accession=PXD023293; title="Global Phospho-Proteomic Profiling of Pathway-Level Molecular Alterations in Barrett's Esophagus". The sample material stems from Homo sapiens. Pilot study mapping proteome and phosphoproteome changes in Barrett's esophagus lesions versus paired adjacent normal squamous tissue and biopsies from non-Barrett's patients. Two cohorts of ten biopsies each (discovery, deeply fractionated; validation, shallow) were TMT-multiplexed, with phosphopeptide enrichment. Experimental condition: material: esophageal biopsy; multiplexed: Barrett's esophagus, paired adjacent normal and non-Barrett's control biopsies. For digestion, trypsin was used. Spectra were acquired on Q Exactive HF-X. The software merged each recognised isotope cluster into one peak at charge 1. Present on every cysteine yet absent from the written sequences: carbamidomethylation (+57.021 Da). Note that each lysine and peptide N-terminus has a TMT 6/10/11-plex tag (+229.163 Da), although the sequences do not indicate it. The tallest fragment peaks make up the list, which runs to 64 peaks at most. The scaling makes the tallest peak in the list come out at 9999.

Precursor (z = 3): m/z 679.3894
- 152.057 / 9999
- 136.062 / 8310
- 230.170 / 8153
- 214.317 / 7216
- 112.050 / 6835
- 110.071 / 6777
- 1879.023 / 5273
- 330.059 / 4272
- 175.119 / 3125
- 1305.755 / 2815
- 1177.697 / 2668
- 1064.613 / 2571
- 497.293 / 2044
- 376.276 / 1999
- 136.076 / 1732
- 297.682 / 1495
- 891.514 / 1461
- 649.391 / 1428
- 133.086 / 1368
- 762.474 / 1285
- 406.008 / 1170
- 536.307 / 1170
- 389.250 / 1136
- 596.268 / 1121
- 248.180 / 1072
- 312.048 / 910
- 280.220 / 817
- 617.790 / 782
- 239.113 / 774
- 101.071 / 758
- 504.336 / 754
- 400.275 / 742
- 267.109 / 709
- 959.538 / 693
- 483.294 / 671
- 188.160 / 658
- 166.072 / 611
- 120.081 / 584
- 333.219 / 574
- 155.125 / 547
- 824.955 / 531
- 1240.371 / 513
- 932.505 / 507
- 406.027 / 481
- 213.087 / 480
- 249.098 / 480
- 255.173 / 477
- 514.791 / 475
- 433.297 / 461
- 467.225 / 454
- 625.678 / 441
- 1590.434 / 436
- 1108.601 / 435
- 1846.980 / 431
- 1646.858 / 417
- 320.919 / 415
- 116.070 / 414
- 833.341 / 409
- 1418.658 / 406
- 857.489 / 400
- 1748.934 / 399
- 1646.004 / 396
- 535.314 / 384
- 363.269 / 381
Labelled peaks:
ion	m/z
imm. Q	101.071
imm. Y	136.076
y1	175.119
whole tag	230.170
y3	389.250
b4^2	497.293
b5	1064.613
b6	1177.697
b7	1305.755
Suggested sequence: KYNEALQINDTIR
Probability correct: 99%
Mods: only the fixed ones; Theoretical neutral mass: 2035.1468 Da; Explained intensity: 23%; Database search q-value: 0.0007; Source protein: Interferon-induced helicase C domain-containing protein 1 (IFIH1, Q9BYX4); Residues: 606-618; Observed mass: 2035.146 Da; Order not shown by the fragments: K1-E4, I8-D10, T11-I12